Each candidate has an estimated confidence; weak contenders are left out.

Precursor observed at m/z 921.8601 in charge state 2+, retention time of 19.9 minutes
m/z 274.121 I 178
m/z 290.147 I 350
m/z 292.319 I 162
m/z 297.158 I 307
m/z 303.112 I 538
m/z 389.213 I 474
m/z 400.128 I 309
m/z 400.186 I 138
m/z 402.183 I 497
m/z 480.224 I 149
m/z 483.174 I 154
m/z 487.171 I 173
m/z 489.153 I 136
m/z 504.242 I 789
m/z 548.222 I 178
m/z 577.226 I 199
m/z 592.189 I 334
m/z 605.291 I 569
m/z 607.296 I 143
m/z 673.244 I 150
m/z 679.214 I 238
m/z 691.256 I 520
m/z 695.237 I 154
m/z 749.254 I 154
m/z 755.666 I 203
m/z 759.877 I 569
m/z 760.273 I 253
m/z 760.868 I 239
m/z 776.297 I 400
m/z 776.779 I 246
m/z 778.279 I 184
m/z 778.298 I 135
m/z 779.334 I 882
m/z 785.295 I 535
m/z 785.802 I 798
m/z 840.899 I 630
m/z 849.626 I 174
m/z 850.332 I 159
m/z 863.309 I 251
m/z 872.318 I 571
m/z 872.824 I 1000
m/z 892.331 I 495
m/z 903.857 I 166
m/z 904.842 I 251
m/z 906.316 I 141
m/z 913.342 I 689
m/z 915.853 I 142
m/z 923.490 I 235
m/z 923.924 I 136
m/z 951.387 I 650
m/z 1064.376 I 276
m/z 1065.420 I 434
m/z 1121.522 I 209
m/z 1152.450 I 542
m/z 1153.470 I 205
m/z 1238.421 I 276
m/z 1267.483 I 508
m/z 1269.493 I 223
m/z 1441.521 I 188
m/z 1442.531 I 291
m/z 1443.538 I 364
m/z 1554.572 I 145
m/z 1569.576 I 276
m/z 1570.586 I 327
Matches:
* VC[Propionamide]QC[Propionamide]DSNGDC[Propionamide]TDVDR 99%
Mods: propionamide on C2, propionamide on C4 and propionamide on C10 | Elemental formula: C68H111N23O31S3 | Precursor mass error: +4.2 ppm | Explained intensity: 69% | Cleavages seen: 12 of 14 | Neutral mass: 1841.706 Da | Residues whose order the peaks leave open: G8-D9, D14-R15
Fragment assignments:
274.121: b2
290.147: y2
303.112: int C[Propionamide]Q
389.213: y3
402.183: b3
504.242: y4
592.189: int C[Propionamide]QC[Propionamide]D
605.291: y5
673.244: b5-H2O
691.256: b5
760.273: b6-H2O
776.297: y13-H2O²⁺
776.779: y13-NH3²⁺
778.279: b6
779.334: y6
785.295: y13²⁺
785.802: y13²⁺ isotope
863.309: y14-H2O²⁺
872.318: y14²⁺
872.824: y14²⁺ isotope
892.331: b7
913.342: p-NH3²⁺
951.387: y8
1064.376: b9
1065.420: y9
1152.450: y10
1238.421: b10
1267.483: y11
1441.521: y12
1442.531: y12 isotope
1443.538: y12 2nd isotope
1569.576: y13
1570.586: y13 isotope

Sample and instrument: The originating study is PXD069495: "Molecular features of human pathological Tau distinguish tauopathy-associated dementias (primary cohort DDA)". Derived from Homo sapiens. Cortex homogenised, sarkosyl-insoluble fraction isolated by ultracentrifugation, FASP trypsin digestion with acrylamide alkylation, C18 desalting; nanoElute C18 90 min gradient on timsTOF Pro in DDA-PASEF mode. Conditions of this sample: material: cerebral cortex; clinical group: Alzheimer disease; extract: sarkosyl-insoluble fraction. Digestion enzyme: trypsin. Run on timsTOF Pro.